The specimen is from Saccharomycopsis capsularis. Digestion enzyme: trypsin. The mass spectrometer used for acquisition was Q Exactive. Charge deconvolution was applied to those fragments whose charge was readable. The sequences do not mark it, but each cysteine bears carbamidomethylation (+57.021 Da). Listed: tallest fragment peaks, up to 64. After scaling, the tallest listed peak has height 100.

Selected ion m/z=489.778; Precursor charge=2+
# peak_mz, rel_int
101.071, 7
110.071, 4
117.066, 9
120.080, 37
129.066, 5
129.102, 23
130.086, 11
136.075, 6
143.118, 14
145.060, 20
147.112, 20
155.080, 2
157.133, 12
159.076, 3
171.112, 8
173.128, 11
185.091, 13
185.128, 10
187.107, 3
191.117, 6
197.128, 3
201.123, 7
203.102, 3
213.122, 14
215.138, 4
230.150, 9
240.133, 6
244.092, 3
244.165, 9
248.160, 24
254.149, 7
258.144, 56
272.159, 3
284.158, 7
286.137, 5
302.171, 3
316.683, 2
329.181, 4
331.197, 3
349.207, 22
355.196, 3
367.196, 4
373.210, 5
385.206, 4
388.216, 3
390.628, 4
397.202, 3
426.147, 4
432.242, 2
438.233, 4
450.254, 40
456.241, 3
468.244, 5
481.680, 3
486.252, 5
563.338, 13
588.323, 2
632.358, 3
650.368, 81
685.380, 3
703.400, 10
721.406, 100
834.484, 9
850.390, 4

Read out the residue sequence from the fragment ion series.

The neutral mass calculated from the precursor m/z 489.778 and charge 2+ is 977.541 Da.

y ions: C-terminus first, starting mass water plus a proton (19.018):
y1 147.112: +128.094 = K
y2 248.160: +101.048 = T
y3 349.207: +101.047 = T
y4 450.254: +101.047 = T
y5 563.338: +113.084 = L/I
y6 650.368: +87.030 = S
y7 721.406: +71.038 = A
y8 834.484: +113.078 = L/I
Taking the last y ion from MH+ leaves 144.06 = a gap (could be G + S, in either order)

b ions read from the N-terminal end; the starting point is a proton (1.007):
b2 145.060: +144.053 = a gap (could be G + S, in either order)
b3 258.144: +113.084 = L/I
b4 329.181: +71.037 = A

Result: <144.053>LASLTTTK, incomplete where a mass is shown. L stands for leucine or isoleucine, which have the same mass.

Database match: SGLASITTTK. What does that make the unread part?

144.053 = SG (calculated 144.053)
Total: 977.539 Da calculated, 977.541 Da from the precursor.

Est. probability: 0.99
Identified fragments:
- y1+ +K, 147.11
- y2+ +T, 248.16
- y3+ +T, 349.21
- y4+ +T, 450.25
- y5+ +I, 563.34
- y6+ +S, 650.37
- y7+ +A, 721.41
- y8+ +L, 834.48
- b2+ +SG, 145.06
- b3+ +L, 258.14
- b4+ +A, 329.18
- y1-H2O+, 129.10
- y1-NH3+, 130.09
- y3-H2O+, 331.20
- y4-H2O+, 432.24
- y6-H2O+, 632.36
- y6-H2O++, 316.68
- y7-H2O+, 703.40
- b3-H2O+, 240.13
- a2+, 117.07
- a3+, 230.15
- int(GL-CO), 143.12
- int(LA-CO), 157.13
- int(AS), 159.08
- int(GL), 171.11
- int(SI-CO), 173.13
- int(TT-H2O), 185.09
- int(LA), 185.13
- int(IT-H2O), 197.13
- int(SI), 201.12
- int(TT), 203.10
- int(IT), 215.14
- int(LAS-H2O), 254.15
- int(LAS), 272.16
- int(SIT-H2O), 284.16
- int(SIT), 302.17